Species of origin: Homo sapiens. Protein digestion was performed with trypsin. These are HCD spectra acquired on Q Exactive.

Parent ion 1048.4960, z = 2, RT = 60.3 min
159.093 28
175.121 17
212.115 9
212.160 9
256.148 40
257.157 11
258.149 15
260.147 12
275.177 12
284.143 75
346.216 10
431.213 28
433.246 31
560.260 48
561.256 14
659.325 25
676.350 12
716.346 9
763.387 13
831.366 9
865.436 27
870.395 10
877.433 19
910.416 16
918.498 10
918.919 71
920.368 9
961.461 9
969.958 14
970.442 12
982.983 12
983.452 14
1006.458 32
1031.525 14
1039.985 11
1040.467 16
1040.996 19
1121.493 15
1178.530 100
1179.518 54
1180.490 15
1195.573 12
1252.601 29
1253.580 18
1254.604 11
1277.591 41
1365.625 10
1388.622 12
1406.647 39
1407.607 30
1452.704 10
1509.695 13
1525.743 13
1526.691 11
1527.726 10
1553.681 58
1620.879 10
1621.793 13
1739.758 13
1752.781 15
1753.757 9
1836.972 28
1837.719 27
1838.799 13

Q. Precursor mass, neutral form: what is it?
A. 2094.977 Da; that is (m/z − 1.00728) times 2.

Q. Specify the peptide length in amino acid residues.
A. Length: 18 residues.

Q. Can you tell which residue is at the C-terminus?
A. Lysine [K].

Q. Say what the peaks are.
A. y_2 +QK at 275.177, y_3 +A at 346.216, y_4 +S at 433.246, y_6 +GW at 676.350, y_7 +S at 763.387, y_8 +N at 877.433, y_9 +E at 1006.458, y_10 +D at 1121.493, y_10^2 at 561.256, y_11 +G at 1178.530, y_12 +V at 1277.591, y_13 +E at 1406.647, y_14 +F at 1553.681, y_15 +W at 1739.758, y_15^2 at 870.395, y_16^2 +P at 918.919, y_17^2 +K at 982.983, b_2 +MK at 260.147, y_2-NH3 at 258.149, y_6-NH3 at 659.325, y_13-H2O at 1388.622, y_16-NH3^2 at 910.416, parent-NH3^2 at 1039.985, internal-PWF at 431.213, internal-PWFE at 560.260, internal-PWFEVG at 716.346, W immonium at 159.093

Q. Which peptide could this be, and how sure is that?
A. MKPWFEVGDENSGWSAQK
How sure: very strong

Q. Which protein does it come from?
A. General vesicular transport factor p115 (USO1, O60763), residues 259 to 276.